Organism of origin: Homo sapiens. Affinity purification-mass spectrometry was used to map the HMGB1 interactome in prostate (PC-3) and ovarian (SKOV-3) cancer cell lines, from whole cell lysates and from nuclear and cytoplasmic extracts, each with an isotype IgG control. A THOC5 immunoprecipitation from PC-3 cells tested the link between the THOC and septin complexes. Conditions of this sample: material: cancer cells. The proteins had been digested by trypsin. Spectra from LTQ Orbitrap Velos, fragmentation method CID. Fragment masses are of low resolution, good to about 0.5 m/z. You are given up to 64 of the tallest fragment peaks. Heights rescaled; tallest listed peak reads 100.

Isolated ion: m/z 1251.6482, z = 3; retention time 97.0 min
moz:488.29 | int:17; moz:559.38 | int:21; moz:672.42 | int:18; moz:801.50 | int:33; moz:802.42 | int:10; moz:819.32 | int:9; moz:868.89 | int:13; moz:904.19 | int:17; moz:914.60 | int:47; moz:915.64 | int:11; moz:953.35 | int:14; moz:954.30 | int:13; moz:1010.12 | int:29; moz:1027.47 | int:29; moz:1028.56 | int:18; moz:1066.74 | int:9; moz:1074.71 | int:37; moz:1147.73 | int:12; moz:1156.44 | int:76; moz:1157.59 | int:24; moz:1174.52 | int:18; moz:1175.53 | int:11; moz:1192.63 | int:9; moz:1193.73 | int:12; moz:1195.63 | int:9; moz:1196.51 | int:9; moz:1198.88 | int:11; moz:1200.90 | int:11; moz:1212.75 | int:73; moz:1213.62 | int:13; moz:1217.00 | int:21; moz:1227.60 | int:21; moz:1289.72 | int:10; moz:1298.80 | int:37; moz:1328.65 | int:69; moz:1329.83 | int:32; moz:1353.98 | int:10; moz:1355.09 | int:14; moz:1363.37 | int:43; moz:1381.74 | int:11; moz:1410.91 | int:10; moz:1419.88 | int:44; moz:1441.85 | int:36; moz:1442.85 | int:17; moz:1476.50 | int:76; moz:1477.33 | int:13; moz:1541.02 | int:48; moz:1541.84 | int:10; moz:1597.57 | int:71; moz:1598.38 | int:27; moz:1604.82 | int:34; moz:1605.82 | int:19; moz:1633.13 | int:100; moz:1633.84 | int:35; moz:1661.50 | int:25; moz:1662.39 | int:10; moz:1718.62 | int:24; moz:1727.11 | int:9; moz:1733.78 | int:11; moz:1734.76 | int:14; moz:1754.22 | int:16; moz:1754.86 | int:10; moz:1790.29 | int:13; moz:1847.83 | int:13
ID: KGNYAERVGAGAPVYMAAVLEYLTAEILELAGNAAR via the M+1 peak, 45%; or KGN(deam)YAERVGAGAPVYMAAVLEYLTAEILELAGNAAR, 15%; or KGNYAER(cit)VGAGAPVYMAAVLEYLTAEILELAGNAAR, 5%
Precursor neutral mass: 3751.923 Da (M+1 peak)
Fragment ions for the leading candidate:
| m/z | ion |
|---|---|
| 1633.13 | b31^2+ |
| 1476.50 | b28^2+ |
| 1156.44 | y11 |
| 1212.75 | b23^2+ |
| 1597.57 | b30^2+ |
| 1328.65 | y13 |
| 1541.02 | b29^2+ |
| 914.60 | y9 |
| 1419.88 | b27^2+ |
| 1363.37 | b26^2+ |
| 1298.80 | b25^2+ |
| 1074.71 | b21^2+ |
| 1441.85 | y14 |
| 1604.82 | y15 |
| 801.50 | y8 |
| 1329.83 | y13 13C |
| 1010.12 | b20^2+ |
| 1027.47 | y10 |
| 1661.50 | b32^2+ |
| 1157.59 | y11 13C |
| 559.38 | y6 |
| 1227.60 | y12 |
| 1605.82 | y15 13C |
| 672.42 | y7 |
| 1028.56 | y10 13C |
| 1174.52 | b12 |
| 904.19 | b18^2+ |
| 1442.85 | y14 13C |
| 488.29 | y5 |
| 1754.22 | b34^2+ |
| 953.35 | b19^2+ |
| 1734.76 | y16 13C |
| 868.89 | b17^2+ |
| 1175.53 | b12 13C |
| 915.64 | y9 13C |
| 1733.78 | y16 |
| 1353.98 | y26^2+ |
| 1289.72 | y24^2+ or b25-H2O^2+ |
| 1410.91 | b27-H2O^2+ |
| 802.42 | y8 13C |
| 1727.11 | y33^2+ |
| 819.32 | b7 |